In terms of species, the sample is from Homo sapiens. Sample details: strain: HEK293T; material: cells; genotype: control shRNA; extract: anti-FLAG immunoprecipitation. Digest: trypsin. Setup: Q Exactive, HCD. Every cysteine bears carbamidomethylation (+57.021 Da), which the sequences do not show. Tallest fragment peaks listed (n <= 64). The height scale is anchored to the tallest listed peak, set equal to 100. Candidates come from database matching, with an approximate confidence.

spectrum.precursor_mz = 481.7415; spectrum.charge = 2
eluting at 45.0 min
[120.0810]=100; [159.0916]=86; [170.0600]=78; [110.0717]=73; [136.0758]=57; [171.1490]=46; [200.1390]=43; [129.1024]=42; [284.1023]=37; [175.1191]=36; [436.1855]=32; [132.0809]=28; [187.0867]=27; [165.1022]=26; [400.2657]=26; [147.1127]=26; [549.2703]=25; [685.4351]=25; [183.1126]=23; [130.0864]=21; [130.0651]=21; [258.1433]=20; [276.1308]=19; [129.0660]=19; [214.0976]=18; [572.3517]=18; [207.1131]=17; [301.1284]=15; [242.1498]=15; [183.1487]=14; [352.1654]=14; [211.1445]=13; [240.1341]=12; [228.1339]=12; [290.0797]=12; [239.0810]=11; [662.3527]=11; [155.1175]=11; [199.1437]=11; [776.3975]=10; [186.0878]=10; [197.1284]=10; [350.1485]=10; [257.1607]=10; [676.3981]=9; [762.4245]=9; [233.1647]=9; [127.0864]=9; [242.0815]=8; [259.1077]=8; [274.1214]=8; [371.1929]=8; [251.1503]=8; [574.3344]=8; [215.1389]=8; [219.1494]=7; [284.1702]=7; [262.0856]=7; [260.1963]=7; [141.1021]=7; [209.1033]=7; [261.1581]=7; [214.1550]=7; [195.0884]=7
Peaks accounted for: 129.1024 y1-H2O, 130.0864 y1-NH3, 147.1127 y1, 159.0916 imm. W, 258.1433 y2-H2O, 284.1023 b2-NH3, 301.1284 b2, 436.1855 y3, 549.2703 y4, 662.3527 y5, 776.3975 y6
Candidate: WNILCEK
Certainty: 0.99
Alternatives: none close
Modified residues: only the fixed ones | Formula: C43H67N11O12S | Matched intensity: 24% | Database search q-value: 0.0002 | Organism: Homo sapiens